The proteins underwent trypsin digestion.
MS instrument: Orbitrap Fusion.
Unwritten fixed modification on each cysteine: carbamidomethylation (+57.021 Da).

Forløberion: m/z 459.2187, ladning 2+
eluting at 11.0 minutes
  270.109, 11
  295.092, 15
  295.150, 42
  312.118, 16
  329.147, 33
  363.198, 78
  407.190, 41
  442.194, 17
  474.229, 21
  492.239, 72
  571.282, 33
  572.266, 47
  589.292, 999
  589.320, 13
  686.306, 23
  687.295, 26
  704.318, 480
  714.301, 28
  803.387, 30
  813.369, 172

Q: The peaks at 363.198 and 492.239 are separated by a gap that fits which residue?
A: The step is 129.041; glutamate (E) has residue mass 129.043 and matches it.

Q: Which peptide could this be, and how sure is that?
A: NVDPETSR, firm

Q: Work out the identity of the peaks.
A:
- y3, 363.198
- y4, 492.239
- y5, 589.292
- y5++, 295.150
- y6, 704.318
- y7, 803.387
- b3, 329.147
- y4-H2O, 474.229
- y5-H2O, 571.282
- y5-NH3, 572.266
- y6-H2O, 686.306
- y6-NH3, 687.295
- b3-NH3, 312.118

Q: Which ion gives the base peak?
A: The ion observed at m/z 589.292 is y5. It represents the last 5 residues (PETSR), charge 1+.

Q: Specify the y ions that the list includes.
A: y3, y4, y5, y6 and y7.

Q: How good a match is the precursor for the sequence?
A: The deviation from the calculated m/z of 459.2198 is -2.4 ppm.